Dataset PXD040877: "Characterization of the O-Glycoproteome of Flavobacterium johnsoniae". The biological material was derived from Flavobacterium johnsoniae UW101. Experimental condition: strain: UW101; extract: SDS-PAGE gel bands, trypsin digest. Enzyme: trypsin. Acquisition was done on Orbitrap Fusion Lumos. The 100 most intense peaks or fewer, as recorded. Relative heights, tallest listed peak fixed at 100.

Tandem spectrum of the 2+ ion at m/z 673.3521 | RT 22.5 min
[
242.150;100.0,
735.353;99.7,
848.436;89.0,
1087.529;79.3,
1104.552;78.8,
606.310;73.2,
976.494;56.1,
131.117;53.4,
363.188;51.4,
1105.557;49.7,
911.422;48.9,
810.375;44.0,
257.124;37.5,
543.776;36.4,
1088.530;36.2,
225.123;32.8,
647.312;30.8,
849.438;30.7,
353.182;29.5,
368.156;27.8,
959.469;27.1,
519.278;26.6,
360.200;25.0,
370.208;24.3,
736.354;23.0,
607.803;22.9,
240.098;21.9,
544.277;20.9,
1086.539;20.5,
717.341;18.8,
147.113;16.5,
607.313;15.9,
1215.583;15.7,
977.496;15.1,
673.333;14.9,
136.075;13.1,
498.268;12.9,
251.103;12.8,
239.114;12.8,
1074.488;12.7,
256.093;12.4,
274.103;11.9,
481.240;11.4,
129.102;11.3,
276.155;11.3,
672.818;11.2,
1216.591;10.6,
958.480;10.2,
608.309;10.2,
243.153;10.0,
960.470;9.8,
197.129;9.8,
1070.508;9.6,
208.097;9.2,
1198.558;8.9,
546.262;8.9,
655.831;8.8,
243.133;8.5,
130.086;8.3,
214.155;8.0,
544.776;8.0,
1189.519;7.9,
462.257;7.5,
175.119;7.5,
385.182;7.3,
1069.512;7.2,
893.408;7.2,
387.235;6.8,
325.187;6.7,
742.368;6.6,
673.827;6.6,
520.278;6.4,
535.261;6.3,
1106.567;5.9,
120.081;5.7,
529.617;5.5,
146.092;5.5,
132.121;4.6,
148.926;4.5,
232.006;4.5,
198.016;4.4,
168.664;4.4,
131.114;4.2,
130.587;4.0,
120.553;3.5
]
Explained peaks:
147.113 y1 +K
276.155 y2 +E
363.188 y3 +S
462.257 y4 +V
519.278 y5 +G
606.310 y6 +S
735.353 y7 +E
848.436 y8 +I
976.494 y9 +Q
1104.552 y10 +Q
242.150 b2 +LQ
370.208 b3 +Q
498.268 b4 +Q
129.102 y1-18
130.086 y1-17
717.341 y7-18
958.480 y9-18
959.469 y9-17
1086.539 y10-18
1087.529 y10-17
543.776 y10-18^2
1215.583 y11-17
607.803 y11-18^2
225.123 b2-17
353.182 b3-17
481.240 b4-17
214.155 a2
243.133 int IE
257.124 int QQ
385.182 int QQQ
243.153 b2 M+1
520.278 y5 M+1
544.277 y10-18^2 M+1
544.776 y10-18^2 M+2
607.313 y6 M+1
608.309 y11-18^2 M+1
736.354 y7 M+1
849.438 y8 M+1
960.470 y9-17 M+1
977.496 y9 M+1
1088.530 y10-17 M+1
1105.557 y10 M+1
1106.567 y10 M+2
1216.591 y11-17 M+1
What it could be:
#1 LQQQIESGVSEK 0.99
PTMs: none; Calculated mass: 1344.6885 Da; Precursor error: +0.8 ppm; Backbone bonds with an ion: 10 of 11; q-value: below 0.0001; Protein match: Uncharacterized conserved protein UCP016719 (Fjoh_4816, A5FAF7); Species: Flavobacterium johnsoniae; Observed mass: 1344.690 Da; Order not fixed by the main ion series: L1-Q2
Likely interfering peptide: GTDYTYTADGQR/2 at m/z 674.29, with y1 175.119, b3 274.103, y3 360.200, y5 546.262, y6 647.312, y7 810.375, y8 911.422, y9 1074.488, y10 1189.519